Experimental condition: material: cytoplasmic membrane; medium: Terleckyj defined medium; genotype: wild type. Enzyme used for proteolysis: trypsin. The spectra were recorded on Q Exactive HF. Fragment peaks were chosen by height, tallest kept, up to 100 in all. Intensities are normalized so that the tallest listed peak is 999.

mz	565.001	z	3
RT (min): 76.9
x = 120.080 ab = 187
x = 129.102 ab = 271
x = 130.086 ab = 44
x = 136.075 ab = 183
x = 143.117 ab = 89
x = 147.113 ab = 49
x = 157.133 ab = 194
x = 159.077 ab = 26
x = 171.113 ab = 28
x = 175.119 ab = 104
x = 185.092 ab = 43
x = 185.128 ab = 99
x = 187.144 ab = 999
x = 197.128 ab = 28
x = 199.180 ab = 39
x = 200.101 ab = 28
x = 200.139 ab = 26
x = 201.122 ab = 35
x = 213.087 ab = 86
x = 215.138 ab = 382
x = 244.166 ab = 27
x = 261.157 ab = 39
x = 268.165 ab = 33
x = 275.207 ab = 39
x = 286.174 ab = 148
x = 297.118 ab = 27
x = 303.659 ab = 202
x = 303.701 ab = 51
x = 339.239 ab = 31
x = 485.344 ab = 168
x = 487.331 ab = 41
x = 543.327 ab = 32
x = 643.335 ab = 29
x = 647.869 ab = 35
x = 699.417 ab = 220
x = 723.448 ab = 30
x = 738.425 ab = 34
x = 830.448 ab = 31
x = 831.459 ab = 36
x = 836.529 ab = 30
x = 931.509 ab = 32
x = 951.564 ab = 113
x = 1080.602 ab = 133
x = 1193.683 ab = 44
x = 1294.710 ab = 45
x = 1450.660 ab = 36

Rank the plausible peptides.
TLAITLEDLTHPLKK (confidence 99%)

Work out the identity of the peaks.
147.113 → y1
275.207 → y2
485.344 → y4
723.448 → y6
836.529 → y7
951.564 → y8
1080.602 → y9
1193.683 → y10
647.869 → y11 2+
215.138 → b2
286.174 → b3
129.102 → y1-H2O
130.086 → y1-NH3
197.128 → b2-H2O
268.165 → b3-H2O
187.144 → a2
157.133 → int(LA-CO)
185.128 → int(LA)
339.239 → int(PLK)